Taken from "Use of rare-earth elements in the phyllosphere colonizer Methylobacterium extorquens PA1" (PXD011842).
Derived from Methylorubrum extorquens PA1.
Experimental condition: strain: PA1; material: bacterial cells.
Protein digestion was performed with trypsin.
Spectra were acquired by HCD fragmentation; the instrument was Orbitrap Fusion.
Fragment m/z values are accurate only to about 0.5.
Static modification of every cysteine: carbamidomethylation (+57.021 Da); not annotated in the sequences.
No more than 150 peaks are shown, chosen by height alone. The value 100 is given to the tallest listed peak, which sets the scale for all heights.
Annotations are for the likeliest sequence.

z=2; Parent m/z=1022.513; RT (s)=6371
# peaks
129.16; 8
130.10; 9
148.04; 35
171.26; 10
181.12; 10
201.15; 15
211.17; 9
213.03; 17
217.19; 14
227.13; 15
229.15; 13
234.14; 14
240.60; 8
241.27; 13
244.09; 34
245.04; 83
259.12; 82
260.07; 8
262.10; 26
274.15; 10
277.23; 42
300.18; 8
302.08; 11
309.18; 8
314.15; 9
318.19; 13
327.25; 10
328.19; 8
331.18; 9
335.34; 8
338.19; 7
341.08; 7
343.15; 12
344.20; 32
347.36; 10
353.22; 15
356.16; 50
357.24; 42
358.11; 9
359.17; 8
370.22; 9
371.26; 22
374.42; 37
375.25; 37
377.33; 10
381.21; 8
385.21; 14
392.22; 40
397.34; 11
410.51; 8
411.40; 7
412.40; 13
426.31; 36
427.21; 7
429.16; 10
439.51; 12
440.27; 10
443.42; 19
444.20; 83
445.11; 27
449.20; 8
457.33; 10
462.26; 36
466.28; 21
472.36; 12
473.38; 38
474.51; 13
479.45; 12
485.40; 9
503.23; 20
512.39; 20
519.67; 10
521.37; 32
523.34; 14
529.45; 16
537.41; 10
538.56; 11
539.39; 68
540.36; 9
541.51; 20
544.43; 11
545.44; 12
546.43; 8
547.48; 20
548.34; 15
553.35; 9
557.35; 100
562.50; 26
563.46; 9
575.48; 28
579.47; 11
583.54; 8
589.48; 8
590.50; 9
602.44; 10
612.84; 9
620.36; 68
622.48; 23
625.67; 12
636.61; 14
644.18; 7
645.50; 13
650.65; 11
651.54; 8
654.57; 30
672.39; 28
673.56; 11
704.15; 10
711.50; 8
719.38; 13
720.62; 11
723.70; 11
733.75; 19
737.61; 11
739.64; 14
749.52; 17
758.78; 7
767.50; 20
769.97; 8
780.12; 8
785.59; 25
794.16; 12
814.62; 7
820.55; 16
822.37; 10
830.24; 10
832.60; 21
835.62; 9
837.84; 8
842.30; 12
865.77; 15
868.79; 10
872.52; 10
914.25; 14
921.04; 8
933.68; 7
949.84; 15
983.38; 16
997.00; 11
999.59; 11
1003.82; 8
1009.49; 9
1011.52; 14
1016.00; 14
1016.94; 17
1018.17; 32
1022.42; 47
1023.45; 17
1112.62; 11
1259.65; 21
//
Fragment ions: [(148.04, "y1+ +E"), (277.23, "y2+ +E"), (392.22, "y3+ +D"), (521.37, "y4+ +E"), (620.36, "y5+ +V"), (719.38, "y6+ +V"), (820.55, "y7+ +T"), (1259.65, "y11+"), (262.10, "b2+ +CT"), (375.25, "b3+ +I"), (462.26, "b4+ +S"), (575.48, "b5+ +L"), (672.39, "b6+ +P"), (785.59, "b7+ +L"), (130.10, "y1-H2O+"), (503.23, "y4-H2O+"), (244.09, "b2-H2O+"), (444.20, "b4-H2O+"), (557.35, "b5-H2O+"), (767.50, "b7-H2O+"), (234.14, "a2+"), (347.36, "a3+"), (445.11, "b4-H2O+ M+1"), (673.56, "b6+ M+1")]
Shortlist:
  CTISLPLPTQITVVEDEE: almost certain
Modified residues: only the fixed ones; Calculated mass: 2043.0082 Da; Backbone bonds with an ion: 13 of 17; Measured neutral mass: 2043.011 Da; Stretches of unproven order: C1-T2, P8-I11